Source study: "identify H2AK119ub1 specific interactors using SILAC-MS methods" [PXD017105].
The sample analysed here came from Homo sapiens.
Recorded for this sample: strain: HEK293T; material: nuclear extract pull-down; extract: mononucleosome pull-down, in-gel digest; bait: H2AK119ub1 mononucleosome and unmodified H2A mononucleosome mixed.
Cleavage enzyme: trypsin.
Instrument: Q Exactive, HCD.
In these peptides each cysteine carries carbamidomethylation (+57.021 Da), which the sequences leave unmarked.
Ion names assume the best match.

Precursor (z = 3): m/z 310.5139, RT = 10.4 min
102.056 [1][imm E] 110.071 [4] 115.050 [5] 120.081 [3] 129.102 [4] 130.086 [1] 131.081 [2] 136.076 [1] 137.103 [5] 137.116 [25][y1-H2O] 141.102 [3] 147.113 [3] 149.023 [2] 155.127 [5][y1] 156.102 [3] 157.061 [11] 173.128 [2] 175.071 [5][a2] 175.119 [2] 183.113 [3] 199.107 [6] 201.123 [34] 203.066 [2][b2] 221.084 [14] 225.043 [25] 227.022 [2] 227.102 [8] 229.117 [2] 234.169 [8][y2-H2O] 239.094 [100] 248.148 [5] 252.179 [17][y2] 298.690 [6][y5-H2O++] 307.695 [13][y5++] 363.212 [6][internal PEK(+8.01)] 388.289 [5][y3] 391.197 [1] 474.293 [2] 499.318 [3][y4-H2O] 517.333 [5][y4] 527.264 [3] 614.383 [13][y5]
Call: SDIPEK(+8.01)PK(+8.01)
Match probability: 99%
Alternative assignments: none
Modifications: a heavy SILAC label on K6 and a heavy SILAC label on K8; Elemental formula: C28[13C]12H68N6[15N]4O14; Theoretical neutral mass: 928.5200 Da; Precursor mass error: -0.2 ppm; Explained intensity: 31%; Bond coverage: 6 of 7; Precursor neutral mass: 928.520 Da